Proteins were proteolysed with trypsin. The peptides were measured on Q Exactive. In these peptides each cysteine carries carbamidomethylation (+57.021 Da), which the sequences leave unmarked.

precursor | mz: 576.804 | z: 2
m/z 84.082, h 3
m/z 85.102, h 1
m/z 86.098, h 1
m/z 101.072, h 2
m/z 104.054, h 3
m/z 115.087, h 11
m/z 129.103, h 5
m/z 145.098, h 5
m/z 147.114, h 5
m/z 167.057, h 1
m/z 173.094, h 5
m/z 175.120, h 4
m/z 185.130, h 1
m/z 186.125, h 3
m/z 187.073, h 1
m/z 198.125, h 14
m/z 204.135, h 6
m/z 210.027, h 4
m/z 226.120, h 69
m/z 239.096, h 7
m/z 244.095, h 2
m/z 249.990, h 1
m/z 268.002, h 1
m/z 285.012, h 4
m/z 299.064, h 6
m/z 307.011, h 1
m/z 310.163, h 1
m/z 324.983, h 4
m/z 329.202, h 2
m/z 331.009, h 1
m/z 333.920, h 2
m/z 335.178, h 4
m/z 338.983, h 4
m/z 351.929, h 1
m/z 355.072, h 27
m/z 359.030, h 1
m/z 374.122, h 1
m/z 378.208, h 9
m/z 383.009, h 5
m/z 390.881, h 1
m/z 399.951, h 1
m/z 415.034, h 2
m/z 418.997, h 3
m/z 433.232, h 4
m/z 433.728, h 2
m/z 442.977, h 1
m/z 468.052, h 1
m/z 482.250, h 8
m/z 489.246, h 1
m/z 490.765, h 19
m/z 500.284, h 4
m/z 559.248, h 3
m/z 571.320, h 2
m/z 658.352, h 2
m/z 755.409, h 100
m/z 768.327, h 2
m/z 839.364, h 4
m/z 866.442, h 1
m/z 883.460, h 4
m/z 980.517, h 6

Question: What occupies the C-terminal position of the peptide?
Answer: Arginine (R)

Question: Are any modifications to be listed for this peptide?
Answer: Negative.

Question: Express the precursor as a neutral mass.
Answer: 1151.593 Da, found by subtracting 1.00728 from the m/z and multiplying the difference by 2.

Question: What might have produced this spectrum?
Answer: TAPQPSAPVER
Chance of being right: 99%

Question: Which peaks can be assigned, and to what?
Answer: imm Q = 101.072, a2 = 145.098, b2 = 173.094, y1 = 175.120, PQ-28 internal = 198.125, PQ internal = 226.120, y7(2+) = 378.208, y8-18(2+) = 433.232, y8-17(2+) = 433.728, y9-17(2+) = 482.250, y9(2+) = 490.765, y4 = 500.284, y5 = 571.320, y6 = 658.352, y7 = 755.409, y8-17 = 866.442, y8 = 883.460, y9 = 980.517